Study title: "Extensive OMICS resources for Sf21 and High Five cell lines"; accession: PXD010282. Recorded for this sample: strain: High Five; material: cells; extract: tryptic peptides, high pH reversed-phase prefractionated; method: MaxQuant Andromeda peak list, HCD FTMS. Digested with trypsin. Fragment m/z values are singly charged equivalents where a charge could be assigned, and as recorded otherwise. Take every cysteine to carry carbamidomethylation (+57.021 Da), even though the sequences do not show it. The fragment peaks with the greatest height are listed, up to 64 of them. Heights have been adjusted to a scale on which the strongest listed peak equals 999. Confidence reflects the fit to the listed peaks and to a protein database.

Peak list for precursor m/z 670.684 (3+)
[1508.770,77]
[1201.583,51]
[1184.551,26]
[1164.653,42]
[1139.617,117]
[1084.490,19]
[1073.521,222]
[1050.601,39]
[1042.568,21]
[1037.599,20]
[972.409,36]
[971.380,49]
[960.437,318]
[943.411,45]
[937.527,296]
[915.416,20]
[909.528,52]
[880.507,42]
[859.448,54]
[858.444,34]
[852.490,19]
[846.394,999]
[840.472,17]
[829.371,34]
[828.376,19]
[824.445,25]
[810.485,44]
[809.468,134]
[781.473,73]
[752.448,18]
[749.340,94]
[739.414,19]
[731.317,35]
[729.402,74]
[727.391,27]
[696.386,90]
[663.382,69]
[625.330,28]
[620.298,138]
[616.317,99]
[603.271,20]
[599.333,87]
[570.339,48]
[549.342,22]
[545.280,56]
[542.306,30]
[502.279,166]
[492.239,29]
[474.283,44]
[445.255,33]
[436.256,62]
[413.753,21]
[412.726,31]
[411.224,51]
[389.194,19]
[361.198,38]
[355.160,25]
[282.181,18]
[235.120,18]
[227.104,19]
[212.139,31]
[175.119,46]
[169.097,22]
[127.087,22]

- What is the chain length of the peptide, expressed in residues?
  17 amino acid residues.

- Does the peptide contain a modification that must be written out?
  Modifications to report: none.

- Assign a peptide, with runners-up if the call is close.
  GPPHLPPLQLNPEQMWR
ID confidence: almost certain, 99%

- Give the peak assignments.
  127.087 (a2) | 175.119 (y1) | 227.104 (internal-PE) | 235.120 (internal-PH) | 355.160 (internal-PEQ) | 361.198 (y2) | 389.194 (b4) | 436.256 (internal-PPLQ) | 445.255 (internal-PPHL) | 474.283 (a5) | 492.239 (y3) | 502.279 (b5) | 542.306 (internal-PPHLP) | 549.342 (internal-PPLQL) | 599.333 (b6) | 603.271 (y4-NH3) | 620.298 (y4) | 663.382 (internal-PPLQLN) | 696.386 (b7) | 749.340 (y5) | 781.473 (a8) | 809.468 (b8) | 828.376 (y6-H2O) | 829.371 (y6-NH3) | 846.394 (y6) | 909.528 (a9) | 937.527 (b9) | 943.411 (y7-NH3) | 960.437 (y7) | 1050.601 (b10) | 1073.521 (y8) | 1164.653 (b11) | 1184.551 (y9-NH3) | 1201.583 (y9) | 1508.770 (y12)

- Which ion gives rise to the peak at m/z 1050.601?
  The identity of the m/z 1050.601 peak is b10: the first 10 residues (GPPHLPPLQL), charge 1+.

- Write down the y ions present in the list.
  y1, y2, y3, y4, y5, y6, y7, y8, y9 and y12.

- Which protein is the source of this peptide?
  Maternal protein pumilio isoform X1 (LOC118262738, A0A9R0EFC1, Spodoptera frugiperda), residues 259 to 275 (shared; other genes: 2).

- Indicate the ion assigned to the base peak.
  m/z 846.394 is labelled y6, which refers to the last 6 residues (PEQMWR), charge 1+.